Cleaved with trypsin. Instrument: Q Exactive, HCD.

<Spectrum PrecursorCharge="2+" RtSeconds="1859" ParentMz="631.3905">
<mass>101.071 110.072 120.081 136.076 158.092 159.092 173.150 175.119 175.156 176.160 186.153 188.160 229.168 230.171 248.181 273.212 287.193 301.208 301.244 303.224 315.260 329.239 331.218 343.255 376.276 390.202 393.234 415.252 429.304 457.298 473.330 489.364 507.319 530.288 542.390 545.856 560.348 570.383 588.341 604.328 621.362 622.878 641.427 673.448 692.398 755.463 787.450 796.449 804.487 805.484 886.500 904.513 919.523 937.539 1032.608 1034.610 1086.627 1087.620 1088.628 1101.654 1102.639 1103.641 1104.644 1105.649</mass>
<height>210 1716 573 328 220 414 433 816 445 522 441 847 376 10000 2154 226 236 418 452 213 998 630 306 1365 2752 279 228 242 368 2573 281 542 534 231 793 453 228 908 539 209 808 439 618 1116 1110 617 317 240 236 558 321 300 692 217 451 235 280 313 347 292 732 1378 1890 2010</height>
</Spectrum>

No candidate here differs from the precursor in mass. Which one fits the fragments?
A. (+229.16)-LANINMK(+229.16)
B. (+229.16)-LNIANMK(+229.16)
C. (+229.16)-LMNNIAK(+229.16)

B
b and y ions matched to peaks: 8 for A, 12 for B and 5 for C.

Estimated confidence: 0.99
Annotation:
cleaved tag	230.171
a1	315.260
b1	343.255
y1	376.276
a2	429.304
b2	457.298
y2	507.319
a3	542.390
b3	570.383
y3-17	604.328
y3	621.362
p-17^2	622.878
b4	641.427
y4	692.398
b5	755.463
y5	805.484
b6	886.500
y6	919.523